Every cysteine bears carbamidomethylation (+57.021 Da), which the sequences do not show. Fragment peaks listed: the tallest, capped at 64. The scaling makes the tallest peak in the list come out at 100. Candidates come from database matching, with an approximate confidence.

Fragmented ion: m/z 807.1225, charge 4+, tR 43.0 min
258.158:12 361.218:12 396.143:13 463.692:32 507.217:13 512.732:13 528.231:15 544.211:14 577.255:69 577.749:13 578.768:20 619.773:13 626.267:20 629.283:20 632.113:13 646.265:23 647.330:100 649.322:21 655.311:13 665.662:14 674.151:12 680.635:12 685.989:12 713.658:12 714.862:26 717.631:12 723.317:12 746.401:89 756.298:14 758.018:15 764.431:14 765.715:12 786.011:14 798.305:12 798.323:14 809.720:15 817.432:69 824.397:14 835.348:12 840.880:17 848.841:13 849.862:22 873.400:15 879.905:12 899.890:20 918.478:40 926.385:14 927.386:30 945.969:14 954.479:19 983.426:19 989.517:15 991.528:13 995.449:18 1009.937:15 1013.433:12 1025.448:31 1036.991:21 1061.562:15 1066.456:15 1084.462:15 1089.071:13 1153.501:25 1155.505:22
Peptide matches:
1. SDEETHVQVQPSTEETPAAEAATAVAENSVK, fairly high, 90%
Modified residues: none | Monoisotopic mass: 3224.4957 Da | Precursor mass error: -10.8 ppm | Matched intensity: 44% | Measured neutral mass: 3224.461 Da | Residues whose order the peaks leave open: S1-V7, P11-T16, P17-A18, A19-A21, A26-K31
Matched peaks:
mz,ion
647.330,y6
746.401,y7 +V
817.432,y8 +A
918.478,y9 +T
989.517,y10 +A
714.862,y15++
1036.991,y21++
798.323,b7
926.385,b8 +Q
463.692,b8++
1025.448,b9 +V
1153.501,b10 +Q
577.255,b10++
983.426,b18++
1009.937,b19-H2O++

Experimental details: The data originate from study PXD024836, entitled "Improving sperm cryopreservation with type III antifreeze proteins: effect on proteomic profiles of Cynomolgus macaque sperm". Sample conditions: organism: Macaca fascicularis; material: sperm. Peptides were generated by digestion with trypsin. Note that the instrument was timsTOF Pro.